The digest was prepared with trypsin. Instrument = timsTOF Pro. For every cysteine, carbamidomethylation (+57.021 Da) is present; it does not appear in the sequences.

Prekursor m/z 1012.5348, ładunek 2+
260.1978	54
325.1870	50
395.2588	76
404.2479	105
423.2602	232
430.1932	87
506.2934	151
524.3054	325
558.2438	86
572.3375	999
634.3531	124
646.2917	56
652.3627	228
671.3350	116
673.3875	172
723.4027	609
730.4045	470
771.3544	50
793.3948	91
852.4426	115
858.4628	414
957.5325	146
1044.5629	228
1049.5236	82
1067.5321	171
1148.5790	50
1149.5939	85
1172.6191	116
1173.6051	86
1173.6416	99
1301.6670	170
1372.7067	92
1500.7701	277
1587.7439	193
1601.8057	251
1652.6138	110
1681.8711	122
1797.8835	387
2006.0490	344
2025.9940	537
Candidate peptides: {"[Gln->pyro-Glu]-QVVLTQAEQSVQGTPAGSLK": 0.99}
Mods: cyclisation to pyroglutamate on the N-terminus; Precursor mass error: -1.7 ppm; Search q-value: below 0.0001; Observed mass: 2023.055 Da
Peak assignments:
  572.3375 y6
  723.4027 b7
  730.4045 y8
  858.4628 y9
  524.3054 b5
  1500.7701 y15
  1601.8057 y16
  423.2602 b4
  652.3627 b6
  1044.5629 y11
  673.3875 y7
  1067.5321 b10
  1301.6670 y13
  506.2934 b5-H2O
  957.5325 y10
  634.3531 b6-H2O
  1172.6191 y12
  852.4426 b8
  404.2479 y4
  1372.7067 y14
  430.1932 TQAE internal
  1049.5236 b10-H2O
  260.1978 y2
  1148.5790 b11-H2O